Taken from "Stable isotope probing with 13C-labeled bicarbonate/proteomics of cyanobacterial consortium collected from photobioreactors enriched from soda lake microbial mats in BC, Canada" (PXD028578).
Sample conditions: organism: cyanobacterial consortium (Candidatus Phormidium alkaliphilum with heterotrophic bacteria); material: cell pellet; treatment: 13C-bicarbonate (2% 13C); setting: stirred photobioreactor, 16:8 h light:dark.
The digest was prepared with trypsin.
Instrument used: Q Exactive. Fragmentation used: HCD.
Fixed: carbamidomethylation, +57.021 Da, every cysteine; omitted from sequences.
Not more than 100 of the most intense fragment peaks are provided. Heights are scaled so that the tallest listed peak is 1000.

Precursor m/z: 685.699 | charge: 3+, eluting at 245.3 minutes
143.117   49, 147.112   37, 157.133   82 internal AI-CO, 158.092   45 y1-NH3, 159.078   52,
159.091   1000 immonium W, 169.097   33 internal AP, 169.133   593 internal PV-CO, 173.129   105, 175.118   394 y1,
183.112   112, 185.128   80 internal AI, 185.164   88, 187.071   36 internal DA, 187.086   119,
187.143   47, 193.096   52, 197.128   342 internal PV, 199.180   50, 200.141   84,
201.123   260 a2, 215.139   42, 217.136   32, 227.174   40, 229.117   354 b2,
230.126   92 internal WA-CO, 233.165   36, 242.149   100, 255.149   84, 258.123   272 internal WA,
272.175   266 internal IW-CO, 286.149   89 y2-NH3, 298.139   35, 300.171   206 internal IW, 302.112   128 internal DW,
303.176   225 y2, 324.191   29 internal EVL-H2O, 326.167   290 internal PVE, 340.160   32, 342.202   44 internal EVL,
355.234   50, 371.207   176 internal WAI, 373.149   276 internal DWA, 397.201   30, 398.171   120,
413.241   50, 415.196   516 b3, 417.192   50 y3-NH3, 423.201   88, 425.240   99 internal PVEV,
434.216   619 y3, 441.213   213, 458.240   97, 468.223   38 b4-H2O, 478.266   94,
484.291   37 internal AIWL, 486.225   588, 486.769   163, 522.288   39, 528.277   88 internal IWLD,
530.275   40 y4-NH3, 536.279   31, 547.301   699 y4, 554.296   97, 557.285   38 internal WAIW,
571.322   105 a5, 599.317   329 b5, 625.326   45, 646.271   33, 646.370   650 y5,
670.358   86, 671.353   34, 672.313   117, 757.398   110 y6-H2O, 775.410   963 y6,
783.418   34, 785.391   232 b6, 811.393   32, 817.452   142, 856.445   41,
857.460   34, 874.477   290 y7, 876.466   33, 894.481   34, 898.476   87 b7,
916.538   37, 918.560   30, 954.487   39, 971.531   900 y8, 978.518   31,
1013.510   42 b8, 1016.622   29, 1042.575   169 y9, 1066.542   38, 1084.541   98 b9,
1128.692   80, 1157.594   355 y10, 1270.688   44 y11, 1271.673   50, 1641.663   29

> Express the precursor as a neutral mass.
The calculation (m/z − 1.00728) × 3 returns 2054.075 Da.

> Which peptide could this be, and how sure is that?
LDWAIWLDAPVEVLMQR
Confidence in the match: 0.99

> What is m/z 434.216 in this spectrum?
The peak at m/z 434.216 is assigned to y3, which represents the last 3 residues (MQR), charge 1+.